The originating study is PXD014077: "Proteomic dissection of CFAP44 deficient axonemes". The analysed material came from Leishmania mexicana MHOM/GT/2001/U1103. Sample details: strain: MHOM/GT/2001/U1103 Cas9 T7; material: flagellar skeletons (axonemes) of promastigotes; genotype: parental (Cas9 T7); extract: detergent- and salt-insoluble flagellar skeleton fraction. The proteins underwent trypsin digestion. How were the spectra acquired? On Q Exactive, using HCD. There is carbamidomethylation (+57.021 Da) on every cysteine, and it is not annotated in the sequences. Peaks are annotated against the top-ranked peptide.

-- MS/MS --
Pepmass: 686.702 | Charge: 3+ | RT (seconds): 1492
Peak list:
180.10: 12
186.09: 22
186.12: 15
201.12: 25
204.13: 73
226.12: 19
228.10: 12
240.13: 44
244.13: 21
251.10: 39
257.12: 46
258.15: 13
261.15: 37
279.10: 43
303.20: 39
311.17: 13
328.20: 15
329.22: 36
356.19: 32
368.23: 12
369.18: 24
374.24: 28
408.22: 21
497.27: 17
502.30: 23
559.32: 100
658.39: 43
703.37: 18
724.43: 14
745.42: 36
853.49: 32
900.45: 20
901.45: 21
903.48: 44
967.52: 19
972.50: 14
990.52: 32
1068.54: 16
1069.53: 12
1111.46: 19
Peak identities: {"204.13": "y2", "303.20": "y3", "374.24": "y4", "502.30": "y6", "559.32": "y7", "658.39": "y8", "745.42": "y9", "903.48": "y11", "990.52": "y12", "201.12": "b2", "258.15": "b3", "724.43": "b8", "967.52": "b10", "186.12": "y2-H2O", "240.13": "b3-H2O", "186.09": "int. GGA", "226.12": "int. SGV-H2O", "244.13": "int. SGV", "257.12": "int. GGAA", "368.23": "int. KPAA", "369.18": "int. PAAE"}
Possible peptides: {"LSGVKPAAENTSGTSVGGAAVGK": "firm, 99%"}
PTMs: none
Monoisotopic mass: 2057.0753 Da
Share of listed intensity explained: 62%
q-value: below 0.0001
Protein match: Uncharacterized protein (LMXM_10_0280, E9AN38)
Residues: 258-280
Organism: Leishmania mexicana
Order taken from the database: L1-S2, V4-A8, E9-N10, G13-T14, G18-A19, G22-K23